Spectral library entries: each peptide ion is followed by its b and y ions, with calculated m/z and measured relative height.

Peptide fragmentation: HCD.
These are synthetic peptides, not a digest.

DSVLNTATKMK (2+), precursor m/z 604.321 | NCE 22
147.11 19 y1
203.07 19 b2
278.15 15 y2
302.13 74 b3
397.22 3 y7^2+
406.25 10 y3
415.22 25 b4
453.76 43 y8^2+
503.29 52 y9^2+
507.30 14 y4
529.26 7 b5
546.81 69 y10^2+
578.33 22 y5
630.31 7 b6
679.38 36 y6
793.42 100 y7
802.39 5 b8
906.51 83 y8
930.49 4 b9
1005.58 9 y9
1061.53 22 b10

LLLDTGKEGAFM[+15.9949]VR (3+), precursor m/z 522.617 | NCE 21
175.12 1 y1
227.18 40 b2
274.19 1 y2
284.65 1 y4^2+
320.17 1 y5^2+
340.26 4 b3
348.68 1 y6^2+
371.23 1 b7^2+
413.20 1 y7^2+
421.22 1 y3
435.75 1 b8^2+
455.29 1 b4
464.26 1 b9^2+
477.25 1 y8^2+
499.78 1 b10^2+
505.76 4 y9^2+
556.28 11 y10^2+
568.29 2 y4
573.31 1 b11^2+
613.80 27 y11^2+
639.33 1 y5
646.83 1 b12^2+
670.34 100 y12^2+
696.35 1 y6
726.88 10 y13^2+
741.45 1 b7
825.39 1 y7
870.49 1 b8
927.51 1 b9
998.55 1 b10
1010.51 1 y9

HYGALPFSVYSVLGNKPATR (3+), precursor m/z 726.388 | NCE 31
175.12 39 y1
301.13 50 b2
320.17 12 b6^2+
428.75 22 y8^2+
429.19 20 b4
444.26 41 y4
521.80 27 y10^2+
542.27 62 b5
603.34 14 y11^2+
686.39 23 y6
743.42 100 y7
786.39 15 b7
803.41 17 b15^2+
818.45 59 y15^2+
856.50 63 y8
867.45 15 b16^2+
873.43 34 b8
939.02 43 y18^2+
972.49 22 b9
1020.55 24 y19^2+
1042.60 60 y10
1205.66 35 y11

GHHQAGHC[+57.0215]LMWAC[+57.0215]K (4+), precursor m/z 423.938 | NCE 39
147.11 29 y1
166.58 3 b3^2+
195.09 72 b2
230.61 3 b4^2+
242.45 7 b7^3+
266.12 19 b5^2+
294.64 2 b6^2+
295.79 5 b8^3+
307.14 100 y2
332.15 28 b3
363.16 52 b7^2+
369.16 2 y8^3+
377.16 6 b10^3+
378.18 66 y3
388.17 1 y9^3+
443.18 49 b8^2+
460.21 9 b4
499.72 8 b9^2+
500.22 6 y12^3+
531.24 18 b5
564.26 31 y4
588.26 19 b6
695.30 10 y5
725.32 19 b7
808.38 2 y6
885.35 2 b8

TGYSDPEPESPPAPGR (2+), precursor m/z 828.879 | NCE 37
159.08 7 b2
175.12 9 y1
322.14 9 b3
329.19 23 y3
409.17 6 b4
454.24 7 y9^2+
497.28 15 y5
524.20 8 b5
594.34 44 y6
681.37 33 y7
907.46 100 y9
1036.51 7 y10
1133.56 68 y11

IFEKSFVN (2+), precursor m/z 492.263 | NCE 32
133.06 100 y1
232.13 30 y2
261.16 51 b2
379.20 5 y3
390.20 6 b3
426.24 2 b7^2+
466.23 4 y4
518.30 5 b4
594.32 23 y5
605.33 6 b5
723.37 55 y6
752.40 14 b6
851.47 6 b7
870.44 55 y7

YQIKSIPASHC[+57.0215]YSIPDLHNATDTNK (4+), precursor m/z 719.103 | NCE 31
147.11 17 y1
261.16 12 y2
292.13 100 b2
362.20 29 y3
405.21 14 b3
450.71 62 y8^2+
507.25 99 y9^2+
578.28 12 y5
613.29 54 y11^2+
643.32 11 b11^2+
649.32 14 y6
704.35 13 b18^3+
714.33 66 y19^3+
724.85 11 b12^2+
742.37 28 b19^3+
763.36 82 y7
766.04 9 b20^3+
768.37 41 b13^2+
823.73 30 y22^3+
824.91 35 b14^2+
838.07 26 b22^3+
861.43 9 y23^3+
874.90 30 y15^2+
900.42 15 y8
930.95 55 b16^2+
987.49 11 b17^2+
1070.99 36 y19^2+
1225.58 74 y11

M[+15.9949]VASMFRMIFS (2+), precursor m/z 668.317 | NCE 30
106.05 14 y1
247.11 47 b2
253.12 48 y2
318.15 49 b3
420.20 27 b7^2+
485.72 30 b8^2+
800.41 20 y6
931.45 17 y7
970.43 18 b8
1018.48 52 y8
1083.51 29 b9
1089.52 100 y9

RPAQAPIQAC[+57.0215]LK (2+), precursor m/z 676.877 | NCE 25
147.11 100 y1
254.16 12 b2
260.20 58 y2
420.23 79 y3
431.75 53 b8^2+
453.26 11 b4
467.27 63 b9^2+
491.26 41 y4
524.29 41 b5
547.28 80 b10^2+
603.82 69 b11^2+
619.32 36 y5
734.43 47 b7
829.46 36 y7
862.49 68 b8
933.53 82 b9
1093.56 86 b10
1196.65 45 y11
1206.64 96 b11